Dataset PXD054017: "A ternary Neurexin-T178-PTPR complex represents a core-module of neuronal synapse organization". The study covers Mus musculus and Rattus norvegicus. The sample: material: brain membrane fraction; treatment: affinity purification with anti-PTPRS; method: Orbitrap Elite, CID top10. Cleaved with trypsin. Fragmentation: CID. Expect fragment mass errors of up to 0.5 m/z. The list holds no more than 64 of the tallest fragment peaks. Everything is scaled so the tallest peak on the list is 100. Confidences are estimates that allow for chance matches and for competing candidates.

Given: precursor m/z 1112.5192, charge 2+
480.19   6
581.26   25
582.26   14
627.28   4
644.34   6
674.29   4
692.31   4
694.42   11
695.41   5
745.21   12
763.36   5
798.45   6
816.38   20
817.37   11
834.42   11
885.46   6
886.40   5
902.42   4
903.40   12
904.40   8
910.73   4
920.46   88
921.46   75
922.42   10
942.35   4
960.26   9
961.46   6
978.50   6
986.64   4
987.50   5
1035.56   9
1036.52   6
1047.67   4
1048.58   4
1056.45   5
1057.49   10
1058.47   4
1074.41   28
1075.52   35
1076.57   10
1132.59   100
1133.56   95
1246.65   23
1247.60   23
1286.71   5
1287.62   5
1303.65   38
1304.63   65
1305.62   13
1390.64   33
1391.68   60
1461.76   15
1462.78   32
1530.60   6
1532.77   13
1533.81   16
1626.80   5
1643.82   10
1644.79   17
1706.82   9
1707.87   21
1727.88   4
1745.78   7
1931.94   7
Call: TATMLC[+71.0371]AASGNPDPEITWFK
ID confidence: 0.90
Not ruled out: nothing close
Formula: C98H150N24O31S2; Theoretical neutral mass: 2223.0340 Da; Share of listed intensity explained: 57%; Backbone bonds with an ion: 13 of 19; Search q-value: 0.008
Explained peaks: y3 480.19, y4 581.26, b6-H2O 674.29, b6 692.31, y5 694.42, y5 13C 695.41, b7 763.36, b8-H2O 816.38, b8-H2O 13C 817.37, b8 834.42, y7-H2O 902.42, b9-H2O 903.40, y16²⁺ 910.73, y7 920.46, b10 978.50, y8 1035.56, y8 13C 1036.52, b11-H2O 1074.41, b11-NH3 1075.52, b11-NH3 13C 1076.57, y9 1132.59, y10 1246.65, b13-NH3 1287.62, y11 1303.65, b13 1304.63, b13 13C 1305.62, y12 1390.64, y13 1461.76, b15 1530.60, y14 1532.77, b16-NH3 1626.80, b16 1643.82, y15 1706.82, b17-NH3 1727.88